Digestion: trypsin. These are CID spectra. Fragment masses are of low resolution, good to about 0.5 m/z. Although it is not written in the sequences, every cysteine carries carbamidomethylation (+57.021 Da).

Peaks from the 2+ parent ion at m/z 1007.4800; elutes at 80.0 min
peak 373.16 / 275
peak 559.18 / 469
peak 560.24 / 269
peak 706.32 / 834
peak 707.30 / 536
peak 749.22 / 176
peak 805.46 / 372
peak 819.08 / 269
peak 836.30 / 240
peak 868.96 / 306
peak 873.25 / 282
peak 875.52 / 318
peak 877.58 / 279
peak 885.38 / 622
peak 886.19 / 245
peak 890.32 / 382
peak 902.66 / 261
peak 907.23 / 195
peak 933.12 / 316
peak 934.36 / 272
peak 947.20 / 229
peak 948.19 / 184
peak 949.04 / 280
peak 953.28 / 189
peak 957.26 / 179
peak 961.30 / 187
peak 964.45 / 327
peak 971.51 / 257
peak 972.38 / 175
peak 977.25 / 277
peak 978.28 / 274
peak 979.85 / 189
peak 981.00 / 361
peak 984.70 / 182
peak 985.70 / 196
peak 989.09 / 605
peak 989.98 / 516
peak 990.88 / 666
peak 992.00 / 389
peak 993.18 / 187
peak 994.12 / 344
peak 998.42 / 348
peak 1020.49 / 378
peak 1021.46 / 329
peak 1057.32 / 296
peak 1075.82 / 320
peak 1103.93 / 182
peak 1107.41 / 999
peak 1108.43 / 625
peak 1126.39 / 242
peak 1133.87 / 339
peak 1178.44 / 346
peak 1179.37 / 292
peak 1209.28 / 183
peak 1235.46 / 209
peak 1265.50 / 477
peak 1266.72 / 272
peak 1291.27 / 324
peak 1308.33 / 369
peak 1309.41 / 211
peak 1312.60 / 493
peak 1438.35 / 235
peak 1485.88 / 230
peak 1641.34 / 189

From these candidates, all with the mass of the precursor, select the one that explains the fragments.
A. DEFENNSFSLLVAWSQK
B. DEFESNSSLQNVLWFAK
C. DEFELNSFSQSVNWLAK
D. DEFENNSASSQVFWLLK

The answer is DEFENNSASSQVFWLLK, option D. Ion matches (b and y): 5 for A, 3 for B, 3 for C and 17 for D.

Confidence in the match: almost certain, 99%
Annotated peaks:
373.16 → y3
559.18 → y4
706.32 → y5
749.22 → b6
805.46 → y6
819.08 → b7-17
836.30 → b7
885.38 → y15(2+)
907.23 → b8
977.25 → b9-17
994.12 → b9
998.42 → prec-18(2+)
1020.49 → y8
1107.41 → y9
1108.43 → y9 13C
1178.44 → y10
1179.37 → y10 13C
1209.28 → b11
1265.50 → y11
1308.33 → b12
1309.41 → b12 13C
1438.35 → b13-17